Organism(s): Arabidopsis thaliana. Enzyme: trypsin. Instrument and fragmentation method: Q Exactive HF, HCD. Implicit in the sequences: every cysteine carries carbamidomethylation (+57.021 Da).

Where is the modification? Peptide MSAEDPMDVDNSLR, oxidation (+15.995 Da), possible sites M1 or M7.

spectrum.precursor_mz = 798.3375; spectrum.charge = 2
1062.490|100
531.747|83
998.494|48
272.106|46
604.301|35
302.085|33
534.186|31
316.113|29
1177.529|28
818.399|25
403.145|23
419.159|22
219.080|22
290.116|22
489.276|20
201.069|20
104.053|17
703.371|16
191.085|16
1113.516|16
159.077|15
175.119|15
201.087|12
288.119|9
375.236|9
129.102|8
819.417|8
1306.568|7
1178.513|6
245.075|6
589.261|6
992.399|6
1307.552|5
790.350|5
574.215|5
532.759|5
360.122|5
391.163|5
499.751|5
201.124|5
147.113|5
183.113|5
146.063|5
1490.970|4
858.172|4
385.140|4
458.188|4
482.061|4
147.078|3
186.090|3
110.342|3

Agreement with y(9)^2 at 531.747, b(5) at 534.186 and y(9) at 1062.490 is found for M7 but not for M1. It is on M7, making the peptide MSAEDPM[Oxidation]DVDNSLR.

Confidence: secure, 99%
Identified fragments: 1062.490 y(9), 531.747 y(9)^2, 998.494 y(9)-CH4SO, 272.106 b(3)-H2O, 604.301 y(5), 534.186 b(5), 316.113 int. AED, 818.399 y(7), 403.145 int. SAED, 419.159 b(4), 219.080 b(2), 290.116 b(3), 489.276 y(4), 201.069 b(2)-H2O, 104.053 imm(M), 703.371 y(6), 191.085 a(2), 1113.516 y(10)-CH4SO, 159.077 int. SA, 175.119 y(1), 201.087 int. AE, 288.119 int. SAE, 375.236 y(3), 1306.568 y(11), 245.075 int. ED, 589.261 y(10)^2, 574.215 int. PM[Oxidation]DVD, 360.122 int. DPM[Oxidation], 391.163 a(4), 499.751 y(9)-CH4SO^2, 201.124 int. SL, 183.113 int. SL-H2O